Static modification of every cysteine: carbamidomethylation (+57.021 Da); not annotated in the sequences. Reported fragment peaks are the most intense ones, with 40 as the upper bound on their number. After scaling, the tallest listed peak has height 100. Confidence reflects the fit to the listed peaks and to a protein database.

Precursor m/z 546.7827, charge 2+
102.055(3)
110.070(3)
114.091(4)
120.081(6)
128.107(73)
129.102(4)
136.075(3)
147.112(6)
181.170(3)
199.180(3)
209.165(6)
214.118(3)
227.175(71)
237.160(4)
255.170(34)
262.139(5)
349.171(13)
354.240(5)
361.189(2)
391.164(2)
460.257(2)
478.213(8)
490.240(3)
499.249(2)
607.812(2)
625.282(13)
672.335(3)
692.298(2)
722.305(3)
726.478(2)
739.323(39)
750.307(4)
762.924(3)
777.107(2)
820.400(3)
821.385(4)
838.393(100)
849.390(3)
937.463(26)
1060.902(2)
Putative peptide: (ac)-LVVNFESDK (prob. 99%)
Modifications: acetylation on the N-terminus | Calculated monoisotopic mass: 1091.5499 Da | Cleavages seen: 8 of 8 | Measured neutral mass: 1091.551 Da | Stretches of unproven order: none
Peak identities:
  102.055 E immonium
  120.081 F immonium
  128.107 a1
  129.102 y1-H2O
  147.112 y1
  214.118 VN internal
  227.175 a2
  237.160 b2-H2O
  255.170 b2
  262.139 y2
  349.171 y3
  354.240 b3
  361.189 VNF internal
  460.257 VVNF internal
  478.213 y4
  625.282 y5
  722.305 y6-NH3
  739.323 y6
  838.393 y7
  937.463 y8

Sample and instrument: The sample was prepared from Homo sapiens. Peptides were generated by digestion with trypsin. The method of fragmentation was HCD.